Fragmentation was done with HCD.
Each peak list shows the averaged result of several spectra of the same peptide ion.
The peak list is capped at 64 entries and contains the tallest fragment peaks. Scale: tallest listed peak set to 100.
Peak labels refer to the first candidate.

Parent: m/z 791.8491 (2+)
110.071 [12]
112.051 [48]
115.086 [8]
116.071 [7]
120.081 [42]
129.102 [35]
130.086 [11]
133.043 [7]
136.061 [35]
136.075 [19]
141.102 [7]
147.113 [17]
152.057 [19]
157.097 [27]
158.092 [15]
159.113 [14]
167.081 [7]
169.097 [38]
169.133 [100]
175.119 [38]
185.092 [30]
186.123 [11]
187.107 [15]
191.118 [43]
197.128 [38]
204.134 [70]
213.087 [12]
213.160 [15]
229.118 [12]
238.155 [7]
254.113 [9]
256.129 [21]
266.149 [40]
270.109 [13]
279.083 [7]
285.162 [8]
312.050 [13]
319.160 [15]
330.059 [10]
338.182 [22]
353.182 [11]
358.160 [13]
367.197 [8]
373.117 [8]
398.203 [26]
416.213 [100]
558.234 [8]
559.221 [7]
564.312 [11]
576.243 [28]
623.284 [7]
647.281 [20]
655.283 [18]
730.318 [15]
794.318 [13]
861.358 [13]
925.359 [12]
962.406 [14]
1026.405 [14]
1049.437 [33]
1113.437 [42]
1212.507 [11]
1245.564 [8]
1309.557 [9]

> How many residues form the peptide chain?
15 residues long.

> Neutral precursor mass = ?
Using (m/z − 1.00728) × 2, the mass is 1581.684 Da.

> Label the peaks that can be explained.
y1 at 147.113, y2 at 204.134, y3 at 319.160, y4 at 416.213, y5 at 576.243, y6 at 647.281, y7 at 794.318, y8 at 925.359, y9 at 1026.405, y10 at 1113.437, y11 at 1212.507, y12 at 1309.557, y12^2+ at 655.283, b2 at 187.107, y1-H2O at 129.102, y1-NH3 at 130.086, y2-H2O at 186.123, y4-H2O at 398.203, y5-H2O at 558.234, y5-NH3 at 559.221, y7-CH4SO at 730.318, y8-CH4SO at 861.358, y9-CH4SO at 962.406, y10-CH4SO at 1049.437, y12-CH4SO at 1245.564, y12-CH4SO^2+ at 623.284, b2-H2O at 169.097, b3-H2O at 256.129, b4-H2O at 353.182, a2 at 159.113, int. PDG at 270.109, int. C(cam)PD at 373.117, Imm-C(cam) at 133.043

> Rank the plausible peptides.
1. VSSPVSTMM(ox)AC(cam)PDGK | 0.90
2. VSSPVSTM(ox)MAC(cam)PDGK | 0.05
The site of the modification is ambiguous.

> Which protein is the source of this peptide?
Ecotin (eco, P23827), residues 97 to 111.

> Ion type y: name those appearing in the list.
y1, y2, y3, y4, y5, y6, y7, y8, y9, y10, y11 and y12.